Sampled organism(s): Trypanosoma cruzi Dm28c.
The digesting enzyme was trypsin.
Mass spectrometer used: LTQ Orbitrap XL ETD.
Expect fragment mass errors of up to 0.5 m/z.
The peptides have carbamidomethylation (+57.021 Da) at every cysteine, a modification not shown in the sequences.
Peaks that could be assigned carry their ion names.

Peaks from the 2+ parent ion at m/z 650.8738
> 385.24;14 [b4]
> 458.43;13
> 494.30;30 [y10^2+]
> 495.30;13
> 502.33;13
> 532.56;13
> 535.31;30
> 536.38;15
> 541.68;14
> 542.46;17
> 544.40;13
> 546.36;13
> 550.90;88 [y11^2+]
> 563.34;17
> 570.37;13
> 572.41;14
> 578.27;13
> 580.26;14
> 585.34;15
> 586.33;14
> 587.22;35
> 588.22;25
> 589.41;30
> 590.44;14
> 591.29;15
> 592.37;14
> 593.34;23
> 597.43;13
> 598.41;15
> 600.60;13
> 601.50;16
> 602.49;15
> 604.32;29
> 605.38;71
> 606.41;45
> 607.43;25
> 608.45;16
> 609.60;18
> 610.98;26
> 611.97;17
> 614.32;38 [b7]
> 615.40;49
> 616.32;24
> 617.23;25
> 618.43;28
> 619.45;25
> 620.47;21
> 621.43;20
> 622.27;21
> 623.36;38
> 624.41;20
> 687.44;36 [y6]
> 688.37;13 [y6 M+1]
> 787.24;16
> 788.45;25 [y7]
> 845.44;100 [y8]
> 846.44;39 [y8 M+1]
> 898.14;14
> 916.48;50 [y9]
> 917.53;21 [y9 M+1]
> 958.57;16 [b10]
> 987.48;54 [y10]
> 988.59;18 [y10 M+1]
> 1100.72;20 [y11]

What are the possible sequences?
* TVIAAGTGMRPVK | 0.99

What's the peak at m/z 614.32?
Peak at m/z 614.32, assigned b7: the first 7 residues (TVIAAGT), charge 1+.

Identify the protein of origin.
peptidylprolyl isomerase (TCDM_09867, V5AP12), residues 99 to 111.

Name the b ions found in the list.
b4, b7 and b10.

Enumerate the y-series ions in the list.
y6, y7, y8, y9, y10 and y11.